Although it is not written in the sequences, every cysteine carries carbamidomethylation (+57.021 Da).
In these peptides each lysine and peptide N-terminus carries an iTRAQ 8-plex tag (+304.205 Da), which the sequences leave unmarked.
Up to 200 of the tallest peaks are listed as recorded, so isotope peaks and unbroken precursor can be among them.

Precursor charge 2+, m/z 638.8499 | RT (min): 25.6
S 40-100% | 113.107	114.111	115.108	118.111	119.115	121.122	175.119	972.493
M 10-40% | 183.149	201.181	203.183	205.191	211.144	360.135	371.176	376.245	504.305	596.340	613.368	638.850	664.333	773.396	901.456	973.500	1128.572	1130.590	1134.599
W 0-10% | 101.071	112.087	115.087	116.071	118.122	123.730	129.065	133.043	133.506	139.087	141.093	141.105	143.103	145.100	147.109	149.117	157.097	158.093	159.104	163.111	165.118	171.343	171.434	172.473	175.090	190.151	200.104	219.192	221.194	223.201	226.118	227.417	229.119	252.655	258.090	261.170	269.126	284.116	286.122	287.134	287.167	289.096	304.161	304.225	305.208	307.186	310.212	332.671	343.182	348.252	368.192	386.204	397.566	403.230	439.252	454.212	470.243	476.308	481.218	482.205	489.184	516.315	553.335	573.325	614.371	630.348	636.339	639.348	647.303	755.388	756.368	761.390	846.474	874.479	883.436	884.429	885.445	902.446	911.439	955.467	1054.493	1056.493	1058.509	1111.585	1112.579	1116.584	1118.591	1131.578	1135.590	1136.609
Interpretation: AQCPIVER
Posterior probability: 0.99
Alternatives: none
Modified residues: only the fixed ones; Elemental formula: C47[13C]7H93N16[15N]O16S; Explained intensity: 62%; Bonds covered: 7 of 7; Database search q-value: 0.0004; Measured neutral mass: 1275.685 Da; Order not fixed by the main ion series: none
Marked peaks: y1 175.119, y2 304.161, y3 403.230, y4 516.315, y5 613.368, y5^2 307.186, y6 773.396, y7 901.456, b1 376.245, b2 504.305, b3 664.333, b4 761.390, b5 874.479, y1-NH3 158.093, y2-NH3 287.134, y3-NH3 386.204, y5-NH3 596.340, y6-H2O 755.388, y6-NH3 756.368, y7-H2O 883.436, y7-NH3 884.429, b3-NH3 647.303, a1 348.252, a2 476.308, a3 636.339, a5 846.474, precursor-NH3^2 630.348, precursor^2 638.850, int(PIV) 310.212, int(CPI) 371.176, int(PIVE) 439.252, int(CPIV) 470.243, immonium Q 101.071, immonium R-NH3 112.087, immonium C(cam) 133.043, reporter ion 113.107, reporter ion 114.111, reporter ion 115.108, reporter ion 118.111, reporter ion 118.122, reporter ion 119.115, reporter ion 121.122, y5+i 614.371, precursor^2+i 639.348

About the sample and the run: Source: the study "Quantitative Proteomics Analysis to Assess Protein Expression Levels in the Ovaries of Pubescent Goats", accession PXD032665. Sample source (organism): Capra hircus. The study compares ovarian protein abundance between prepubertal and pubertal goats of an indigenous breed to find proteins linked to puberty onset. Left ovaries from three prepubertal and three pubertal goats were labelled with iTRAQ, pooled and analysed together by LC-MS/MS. Conditions of this sample: strain: Anhui white goat; material: ovary; itraq mix: prepubertal and pubertal ovaries. Proteins were digested with trypsin. These spectra were measured on Q Exactive HF.